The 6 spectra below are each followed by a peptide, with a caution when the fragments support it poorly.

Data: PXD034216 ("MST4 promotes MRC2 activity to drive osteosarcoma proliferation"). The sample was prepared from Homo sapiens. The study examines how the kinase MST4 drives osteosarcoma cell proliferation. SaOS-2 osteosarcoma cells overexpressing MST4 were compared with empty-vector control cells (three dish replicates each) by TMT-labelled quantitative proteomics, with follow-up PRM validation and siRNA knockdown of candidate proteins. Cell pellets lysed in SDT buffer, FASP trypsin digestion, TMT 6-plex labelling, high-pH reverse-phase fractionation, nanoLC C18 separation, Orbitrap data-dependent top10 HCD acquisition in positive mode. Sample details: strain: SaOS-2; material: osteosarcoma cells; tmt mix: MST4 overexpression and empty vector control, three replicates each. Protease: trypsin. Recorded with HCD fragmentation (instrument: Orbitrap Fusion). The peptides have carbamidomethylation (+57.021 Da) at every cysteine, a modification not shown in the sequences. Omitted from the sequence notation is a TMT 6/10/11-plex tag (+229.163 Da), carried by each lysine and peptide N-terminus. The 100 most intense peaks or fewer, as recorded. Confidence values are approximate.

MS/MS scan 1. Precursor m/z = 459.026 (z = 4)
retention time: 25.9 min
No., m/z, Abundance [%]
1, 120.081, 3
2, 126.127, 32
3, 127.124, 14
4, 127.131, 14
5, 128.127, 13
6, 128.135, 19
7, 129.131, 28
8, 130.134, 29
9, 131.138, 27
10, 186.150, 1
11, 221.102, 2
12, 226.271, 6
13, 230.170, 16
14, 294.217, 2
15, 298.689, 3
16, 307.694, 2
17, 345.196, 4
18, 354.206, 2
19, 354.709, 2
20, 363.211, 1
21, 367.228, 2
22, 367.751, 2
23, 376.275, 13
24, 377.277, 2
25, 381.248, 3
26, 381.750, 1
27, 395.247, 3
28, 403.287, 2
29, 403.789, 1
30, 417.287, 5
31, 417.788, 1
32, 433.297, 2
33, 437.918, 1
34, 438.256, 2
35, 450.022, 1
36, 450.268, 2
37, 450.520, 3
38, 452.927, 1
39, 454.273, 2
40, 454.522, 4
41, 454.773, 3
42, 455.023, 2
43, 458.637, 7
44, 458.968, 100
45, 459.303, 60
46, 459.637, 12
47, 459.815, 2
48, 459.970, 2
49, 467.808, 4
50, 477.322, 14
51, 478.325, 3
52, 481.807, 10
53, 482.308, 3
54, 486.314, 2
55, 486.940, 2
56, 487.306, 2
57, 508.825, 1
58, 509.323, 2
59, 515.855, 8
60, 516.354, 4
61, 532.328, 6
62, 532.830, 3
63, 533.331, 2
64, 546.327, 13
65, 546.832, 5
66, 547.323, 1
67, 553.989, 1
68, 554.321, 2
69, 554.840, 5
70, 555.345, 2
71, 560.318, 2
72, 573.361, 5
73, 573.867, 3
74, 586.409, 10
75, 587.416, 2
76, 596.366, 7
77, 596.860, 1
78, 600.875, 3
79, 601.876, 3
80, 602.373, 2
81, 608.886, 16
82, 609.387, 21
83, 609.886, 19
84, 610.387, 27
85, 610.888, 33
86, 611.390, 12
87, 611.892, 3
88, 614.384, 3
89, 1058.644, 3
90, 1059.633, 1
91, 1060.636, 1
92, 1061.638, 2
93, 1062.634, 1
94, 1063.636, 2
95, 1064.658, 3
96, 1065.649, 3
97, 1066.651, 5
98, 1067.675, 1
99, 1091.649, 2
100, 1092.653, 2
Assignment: KFVEEQHTK [near certain, 99%]
Modified residues: only the fixed ones | Source protein: Synapse-associated protein 1 (SYAP1, Q96A49) | Location: 110-118 | Order not shown by the fragments: none
Peak annotations: 120.081 is F immonium; 126.127 is reporter ion; 127.124 is reporter ion; 127.131 is reporter ion; 128.127 is reporter ion; 128.135 is reporter ion; 129.131 is reporter ion; 130.134 is reporter ion; 131.138 is reporter ion; 230.170 is intact tag; 294.217 is b(1)^2; 298.689 is y(3)-18^2; 307.694 is y(3)^2; 363.211 is y(4)-17^2; 367.751 is b(2)^2; 376.275 is y(1); 377.277 is y(1) M+1; 417.287 is b(3)^2; 417.788 is b(3)^2 M+1; 452.927 is b(7)^3; 454.522 is parent-18^4; 454.773 is parent-17^4; 455.023 is parent-17^4 M+1; 477.322 is y(2); 478.325 is y(2) M+1; 481.807 is b(4)^2; 482.308 is b(4)^2 M+1; 546.327 is b(5)^2; 546.832 is b(5)^2 M+1; 596.366 is y(3)-18; 614.384 is y(3); 1091.649 is b(5); 1092.653 is b(5) M+1

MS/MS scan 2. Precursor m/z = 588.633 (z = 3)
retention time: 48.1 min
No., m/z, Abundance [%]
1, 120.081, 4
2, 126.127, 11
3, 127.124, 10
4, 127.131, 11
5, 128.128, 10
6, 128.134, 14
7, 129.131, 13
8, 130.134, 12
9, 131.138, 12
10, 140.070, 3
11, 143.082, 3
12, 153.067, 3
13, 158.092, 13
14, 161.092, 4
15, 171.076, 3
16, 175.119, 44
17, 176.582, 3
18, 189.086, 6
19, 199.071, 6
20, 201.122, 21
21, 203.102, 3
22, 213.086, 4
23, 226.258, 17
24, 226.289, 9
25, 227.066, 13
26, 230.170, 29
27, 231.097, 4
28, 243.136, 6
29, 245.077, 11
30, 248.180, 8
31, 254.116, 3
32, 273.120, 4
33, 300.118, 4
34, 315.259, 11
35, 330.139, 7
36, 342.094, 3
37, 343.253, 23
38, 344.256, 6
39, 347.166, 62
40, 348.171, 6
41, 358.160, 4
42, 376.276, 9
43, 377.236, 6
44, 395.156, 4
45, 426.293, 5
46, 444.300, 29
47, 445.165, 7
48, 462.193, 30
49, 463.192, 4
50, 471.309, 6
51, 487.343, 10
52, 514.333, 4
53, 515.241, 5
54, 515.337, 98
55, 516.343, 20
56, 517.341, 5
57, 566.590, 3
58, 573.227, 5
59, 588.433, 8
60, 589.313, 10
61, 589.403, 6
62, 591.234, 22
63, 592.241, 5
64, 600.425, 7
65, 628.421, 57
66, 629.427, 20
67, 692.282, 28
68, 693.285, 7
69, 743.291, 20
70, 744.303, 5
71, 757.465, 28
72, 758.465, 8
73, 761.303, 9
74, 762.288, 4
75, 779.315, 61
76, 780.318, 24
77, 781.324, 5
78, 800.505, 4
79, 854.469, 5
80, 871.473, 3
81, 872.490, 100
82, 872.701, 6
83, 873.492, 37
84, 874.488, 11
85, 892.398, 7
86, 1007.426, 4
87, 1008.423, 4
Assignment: ITALEDISTEDGDR [near certain, 99%]
Modified residues: only the fixed ones | Source protein: Centromere/kinetochore protein zw10 homolog (ZW10, O43264) | Location: 668-681 | Order not shown by the fragments: G12-D13
Peak annotations: 126.127 is reporter ion; 127.124 is reporter ion; 127.131 is reporter ion; 128.128 is reporter ion; 128.134 is reporter ion; 129.131 is reporter ion; 130.134 is reporter ion; 131.138 is reporter ion; 158.092 is y(1)-17; 161.092 is internal ST-28; 171.076 is internal ST-18; 175.119 is y(1); 189.086 is internal ST; 201.122 is internal IS; 203.102 is internal TE-28; 213.086 is internal TE-18; 227.066 is internal ED-18; 230.170 is intact tag; 231.097 is internal TE; 245.077 is internal ED; 273.120 is y(2)-17; 315.259 is a(1); 330.139 is y(3)-17; 343.253 is b(1); 344.256 is b(1) M+1; 347.166 is y(3); 348.171 is y(3) M+1; 358.160 is internal LED; 426.293 is b(2)-18; 444.300 is b(2); 445.165 is y(4)-17; 462.193 is y(4); 463.192 is y(4) M+1; 487.343 is a(3); 515.337 is b(3); 516.343 is b(3) M+1; 573.227 is y(5)-18; 591.234 is y(5); 592.241 is y(5) M+1; 600.425 is a(4); 628.421 is b(4); 629.427 is b(4) M+1; 692.282 is y(6); 693.285 is y(6) M+1; 757.465 is b(5); 758.465 is b(5) M+1; 761.303 is y(7)-18; 762.288 is y(7)-17; 779.315 is y(7); 780.318 is y(7) M+1; 781.324 is y(7) M+2; 872.490 is b(6); 873.492 is b(6) M+1; 874.488 is b(6) M+2; 892.398 is y(8); 1007.426 is y(9); 1008.423 is y(9) M+1

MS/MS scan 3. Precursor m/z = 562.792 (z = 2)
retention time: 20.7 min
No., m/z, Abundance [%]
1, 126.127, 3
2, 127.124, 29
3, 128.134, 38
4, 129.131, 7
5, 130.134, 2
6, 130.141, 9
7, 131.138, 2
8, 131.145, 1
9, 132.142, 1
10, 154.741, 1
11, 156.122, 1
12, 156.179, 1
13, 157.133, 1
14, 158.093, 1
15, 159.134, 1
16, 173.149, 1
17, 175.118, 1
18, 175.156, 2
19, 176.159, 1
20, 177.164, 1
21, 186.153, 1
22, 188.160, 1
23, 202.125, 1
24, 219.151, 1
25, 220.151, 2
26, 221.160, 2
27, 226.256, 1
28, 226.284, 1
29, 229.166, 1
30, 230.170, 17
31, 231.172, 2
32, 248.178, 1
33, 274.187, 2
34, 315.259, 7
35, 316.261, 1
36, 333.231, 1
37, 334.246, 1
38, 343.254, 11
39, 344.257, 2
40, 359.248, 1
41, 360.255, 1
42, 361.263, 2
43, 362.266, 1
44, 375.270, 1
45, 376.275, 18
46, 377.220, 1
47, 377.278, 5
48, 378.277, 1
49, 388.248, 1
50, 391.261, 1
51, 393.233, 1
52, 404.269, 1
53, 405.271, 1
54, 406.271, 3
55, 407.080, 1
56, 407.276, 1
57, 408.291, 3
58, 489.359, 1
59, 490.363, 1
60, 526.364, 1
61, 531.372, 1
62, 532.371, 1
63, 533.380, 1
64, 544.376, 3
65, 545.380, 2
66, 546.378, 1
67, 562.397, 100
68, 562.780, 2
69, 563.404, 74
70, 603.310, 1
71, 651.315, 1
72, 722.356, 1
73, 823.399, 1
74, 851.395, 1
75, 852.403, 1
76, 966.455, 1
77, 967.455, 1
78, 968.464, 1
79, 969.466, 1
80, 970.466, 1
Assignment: YEEAEVR [very likely, 90%]
Modified residues: only the fixed ones | Source protein: Ubiquitin carboxyl-terminal hydrolase 8 (USP8, P40818) | Location: 113-119 | Order not shown by the fragments: none
Peak annotations: 126.127 is reporter ion; 127.124 is reporter ion; 128.134 is reporter ion; 129.131 is reporter ion; 130.134 is reporter ion; 130.141 is reporter ion; 131.138 is reporter ion; 131.145 is reporter ion; 132.142 is reporter ion M+1; 158.093 is y(1)-17; 175.118 is y(1); 230.170 is intact tag; 231.172 is intact tag M+1; 274.187 is y(2); 393.233 is b(1); 603.310 is y(5); 651.315 is b(3); 722.356 is b(4); 823.399 is a(5); 851.395 is b(5); 852.403 is b(5) M+1

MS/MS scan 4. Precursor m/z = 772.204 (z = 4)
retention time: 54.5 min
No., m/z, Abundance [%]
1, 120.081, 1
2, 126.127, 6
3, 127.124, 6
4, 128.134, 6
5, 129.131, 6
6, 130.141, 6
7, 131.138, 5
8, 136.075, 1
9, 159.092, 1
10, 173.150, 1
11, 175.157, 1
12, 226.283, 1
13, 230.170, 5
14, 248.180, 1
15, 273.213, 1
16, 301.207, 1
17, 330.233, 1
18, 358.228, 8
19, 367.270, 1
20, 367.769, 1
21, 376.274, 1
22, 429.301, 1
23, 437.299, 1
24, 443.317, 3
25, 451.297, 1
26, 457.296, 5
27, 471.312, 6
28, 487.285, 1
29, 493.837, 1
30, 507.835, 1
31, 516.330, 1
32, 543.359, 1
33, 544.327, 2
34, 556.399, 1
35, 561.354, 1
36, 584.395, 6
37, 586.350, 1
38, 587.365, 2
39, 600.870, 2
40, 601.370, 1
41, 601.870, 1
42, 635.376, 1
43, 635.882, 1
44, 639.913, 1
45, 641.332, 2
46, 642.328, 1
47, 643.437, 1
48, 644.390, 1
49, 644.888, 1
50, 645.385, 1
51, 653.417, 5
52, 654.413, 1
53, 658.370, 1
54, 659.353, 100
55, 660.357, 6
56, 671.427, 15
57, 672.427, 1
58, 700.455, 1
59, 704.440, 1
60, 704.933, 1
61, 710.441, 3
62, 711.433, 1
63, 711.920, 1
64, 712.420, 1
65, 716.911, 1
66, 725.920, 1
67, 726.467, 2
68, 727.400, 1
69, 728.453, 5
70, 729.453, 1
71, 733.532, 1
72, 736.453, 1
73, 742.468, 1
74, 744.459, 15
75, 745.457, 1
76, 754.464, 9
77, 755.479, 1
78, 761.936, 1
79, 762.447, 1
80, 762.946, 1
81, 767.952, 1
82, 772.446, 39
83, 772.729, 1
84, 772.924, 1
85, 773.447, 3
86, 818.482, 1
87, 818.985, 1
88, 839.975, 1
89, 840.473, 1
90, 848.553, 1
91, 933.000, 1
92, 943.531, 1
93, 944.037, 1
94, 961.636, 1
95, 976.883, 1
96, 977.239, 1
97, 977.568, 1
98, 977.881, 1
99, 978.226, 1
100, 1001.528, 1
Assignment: KLGGSLADSYLDEGFLLDKK [toss-up, 60%]
Peak annotations: 120.081 is F immonium; 126.127 is reporter ion; 127.124 is reporter ion; 128.134 is reporter ion; 129.131 is reporter ion; 130.141 is reporter ion; 131.138 is reporter ion; 136.075 is Y immonium; 230.170 is intact tag; 367.270 is y(2)^2; 367.769 is y(2)^2 M+1; 376.274 is y(1); 451.297 is b(5)^2; 507.835 is b(6)^2; 543.359 is b(7)^2; 600.870 is b(8)^2; 601.370 is b(8)^2 M+1; 601.870 is b(8)^2 M+2; 635.376 is b(9)-18^2; 635.882 is b(9)-18^2 M+1; 639.913 is y(7)^2; 644.390 is b(9)^2; 644.888 is b(9)^2 M+1; 645.385 is b(9)^2 M+2; 704.440 is y(8)^2; 716.911 is b(10)-18^2; 725.920 is b(10)^2; 733.532 is y(2); 761.936 is y(9)^2; 767.952 is parent-17^4; 818.482 is y(10)^2; 818.985 is y(10)^2 M+1; 839.975 is b(12)^2; 840.473 is b(12)^2 M+1; 848.553 is y(3); 933.000 is b(14)^2; 943.531 is y(12)^2; 944.037 is y(12)^2 M+1; 961.636 is y(4)

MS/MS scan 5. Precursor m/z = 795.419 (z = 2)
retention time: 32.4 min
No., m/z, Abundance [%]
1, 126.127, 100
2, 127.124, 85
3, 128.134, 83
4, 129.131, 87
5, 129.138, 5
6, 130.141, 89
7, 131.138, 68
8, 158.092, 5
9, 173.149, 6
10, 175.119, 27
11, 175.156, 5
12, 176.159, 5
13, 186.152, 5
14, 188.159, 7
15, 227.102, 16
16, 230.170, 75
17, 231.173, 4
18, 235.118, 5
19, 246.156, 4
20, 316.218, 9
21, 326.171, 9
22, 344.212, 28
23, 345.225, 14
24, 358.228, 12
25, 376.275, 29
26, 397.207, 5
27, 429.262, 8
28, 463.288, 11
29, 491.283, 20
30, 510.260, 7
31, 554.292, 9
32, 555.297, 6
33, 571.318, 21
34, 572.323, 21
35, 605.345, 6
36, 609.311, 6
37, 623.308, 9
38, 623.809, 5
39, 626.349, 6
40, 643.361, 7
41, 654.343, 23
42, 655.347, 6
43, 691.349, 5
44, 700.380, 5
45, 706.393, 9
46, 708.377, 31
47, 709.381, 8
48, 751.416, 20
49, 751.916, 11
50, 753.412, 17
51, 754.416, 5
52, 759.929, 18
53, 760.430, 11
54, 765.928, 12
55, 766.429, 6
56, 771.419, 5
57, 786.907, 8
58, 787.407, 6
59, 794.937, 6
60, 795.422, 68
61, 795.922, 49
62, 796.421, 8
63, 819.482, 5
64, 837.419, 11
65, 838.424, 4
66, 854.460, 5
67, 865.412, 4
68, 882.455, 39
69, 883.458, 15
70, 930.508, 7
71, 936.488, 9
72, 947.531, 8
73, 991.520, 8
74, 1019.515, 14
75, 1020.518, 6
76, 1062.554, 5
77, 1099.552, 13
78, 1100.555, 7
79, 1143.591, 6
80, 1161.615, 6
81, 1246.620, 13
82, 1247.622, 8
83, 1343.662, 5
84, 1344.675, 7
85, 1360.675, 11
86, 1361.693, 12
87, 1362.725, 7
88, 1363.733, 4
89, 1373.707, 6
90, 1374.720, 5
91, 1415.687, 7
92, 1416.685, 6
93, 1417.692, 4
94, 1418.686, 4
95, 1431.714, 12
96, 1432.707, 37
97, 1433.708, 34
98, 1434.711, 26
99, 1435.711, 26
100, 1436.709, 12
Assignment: NFYVEHPEVAR [near certain, 99%]
Modified residues: only the fixed ones | Source protein: Probable ATP-dependent RNA helicase DDX17 (DDX17, Q92841) | Location: 133-143 | Order not shown by the fragments: P7-E8
Peak annotations: 126.127 is reporter ion; 127.124 is reporter ion; 128.134 is reporter ion; 129.131 is reporter ion; 129.138 is reporter ion; 130.141 is reporter ion; 131.138 is reporter ion; 158.092 is y(1)-17; 175.119 is y(1); 227.102 is internal PE; 230.170 is intact tag; 231.173 is intact tag M+1; 235.118 is internal HP; 246.156 is y(2); 316.218 is a(1); 326.171 is internal PEV; 344.212 is b(1); 345.225 is y(3); 397.207 is internal PEVA; 463.288 is a(2); 491.283 is b(2); 510.260 is b(6)^2; 554.292 is y(5)-17; 555.297 is y(5)-17 M+1; 571.318 is y(5); 623.308 is b(8)^2; 623.809 is b(8)^2 M+1; 626.349 is a(3); 654.343 is b(3); 655.347 is b(3) M+1; 691.349 is y(6)-17; 708.377 is y(6); 709.381 is y(6) M+1; 753.412 is b(4); 754.416 is b(4) M+1; 786.907 is parent-17^2; 787.407 is parent-17^2 M+1; 795.422 is parent^2; 795.922 is parent^2 M+1; 796.421 is parent^2 M+2; 837.419 is y(7); 838.424 is y(7) M+1; 854.460 is a(5); 882.455 is b(5); 883.458 is b(5) M+1; 936.488 is y(8); 991.520 is a(6); 1019.515 is b(6); 1020.518 is b(6) M+1; 1099.552 is y(9); 1100.555 is y(9) M+1; 1246.620 is y(10); 1247.622 is y(10) M+1; 1344.675 is b(9)

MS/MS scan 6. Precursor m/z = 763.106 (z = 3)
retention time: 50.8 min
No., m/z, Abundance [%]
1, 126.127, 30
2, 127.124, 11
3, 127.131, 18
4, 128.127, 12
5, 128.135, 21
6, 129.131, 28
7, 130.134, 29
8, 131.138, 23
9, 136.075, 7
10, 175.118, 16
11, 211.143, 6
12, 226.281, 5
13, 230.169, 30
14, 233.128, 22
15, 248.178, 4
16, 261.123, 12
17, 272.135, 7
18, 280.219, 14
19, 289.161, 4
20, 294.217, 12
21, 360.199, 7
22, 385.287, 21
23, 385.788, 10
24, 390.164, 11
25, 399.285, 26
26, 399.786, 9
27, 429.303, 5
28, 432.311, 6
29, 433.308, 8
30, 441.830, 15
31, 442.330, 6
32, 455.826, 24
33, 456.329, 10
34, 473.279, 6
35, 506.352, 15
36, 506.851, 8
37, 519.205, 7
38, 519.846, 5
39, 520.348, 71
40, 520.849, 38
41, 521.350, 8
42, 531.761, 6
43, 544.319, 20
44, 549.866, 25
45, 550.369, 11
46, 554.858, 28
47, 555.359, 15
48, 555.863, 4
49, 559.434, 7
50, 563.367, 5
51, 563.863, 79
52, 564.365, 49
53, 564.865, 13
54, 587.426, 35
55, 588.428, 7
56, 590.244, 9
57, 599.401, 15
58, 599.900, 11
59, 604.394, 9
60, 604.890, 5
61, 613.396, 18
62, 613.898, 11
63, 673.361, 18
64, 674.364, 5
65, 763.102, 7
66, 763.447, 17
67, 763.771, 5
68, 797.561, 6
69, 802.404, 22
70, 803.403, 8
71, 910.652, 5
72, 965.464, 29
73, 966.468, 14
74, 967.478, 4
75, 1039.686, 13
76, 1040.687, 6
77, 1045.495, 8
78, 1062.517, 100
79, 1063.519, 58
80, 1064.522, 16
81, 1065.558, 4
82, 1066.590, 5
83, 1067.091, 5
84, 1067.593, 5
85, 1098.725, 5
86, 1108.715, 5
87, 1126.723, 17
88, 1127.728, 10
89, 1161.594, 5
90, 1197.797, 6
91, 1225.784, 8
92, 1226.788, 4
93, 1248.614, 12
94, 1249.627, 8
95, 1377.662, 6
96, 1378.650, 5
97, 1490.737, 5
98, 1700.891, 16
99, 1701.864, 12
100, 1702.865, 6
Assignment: KPLLESVPYEEALANR [near certain, 99%]
Modified residues: only the fixed ones | Source protein: Protein phosphatase 1 regulatory subunit 21 (PPP1R21, Q6ZMI0) | Location: 533-548 | Order not shown by the fragments: P2-L3
Peak annotations: 126.127 is reporter ion; 127.124 is reporter ion; 127.131 is reporter ion; 128.127 is reporter ion; 128.135 is reporter ion; 129.131 is reporter ion; 130.134 is reporter ion; 131.138 is reporter ion; 136.075 is Y immonium; 175.118 is y(1); 211.143 is internal PL; 230.169 is intact tag; 233.128 is internal PY-28; 261.123 is internal PY; 272.135 is y(2)-17; 289.161 is y(2); 294.217 is b(1)^2; 360.199 is y(3); 390.164 is internal PYE; 399.285 is b(3)^2; 399.786 is b(3)^2 M+1; 455.826 is b(4)^2; 456.329 is b(4)^2 M+1; 473.279 is y(4); 519.205 is internal PYEE; 520.348 is b(5)^2; 520.849 is b(5)^2 M+1; 521.350 is b(5)^2 M+2; 531.761 is y(9)^2; 544.319 is y(5); 554.858 is b(6)-18^2; 555.359 is b(6)-18^2 M+1; 555.863 is b(6)-18^2 M+2; 559.434 is a(1); 563.863 is b(6)^2; 564.365 is b(6)^2 M+1; 564.865 is b(6)^2 M+2; 587.426 is b(1); 588.428 is b(1) M+1; 590.244 is internal PYEEA; 604.394 is b(7)-18^2; 604.890 is b(7)-18^2 M+1; 613.396 is b(7)^2; 613.898 is b(7)^2 M+1; 673.361 is y(6); 674.364 is y(6) M+1; 763.102 is parent^3; 797.561 is b(3); 802.404 is y(7); 803.403 is y(7) M+1; 910.652 is b(4); 965.464 is y(8); 966.468 is y(8) M+1; 967.478 is y(8) M+2; 1039.686 is b(5); 1040.687 is b(5) M+1; 1045.495 is y(9)-17; 1062.517 is y(9); 1063.519 is y(9) M+1; 1064.522 is y(9) M+2; 1098.725 is a(6); 1108.715 is b(6)-18; 1126.723 is b(6); 1127.728 is b(6) M+1; 1161.594 is y(10); 1197.797 is a(7); 1225.784 is b(7); 1226.788 is b(7) M+1; 1248.614 is y(11); 1249.627 is y(11) M+1; 1377.662 is y(12); 1490.737 is y(13); 1700.891 is y(15)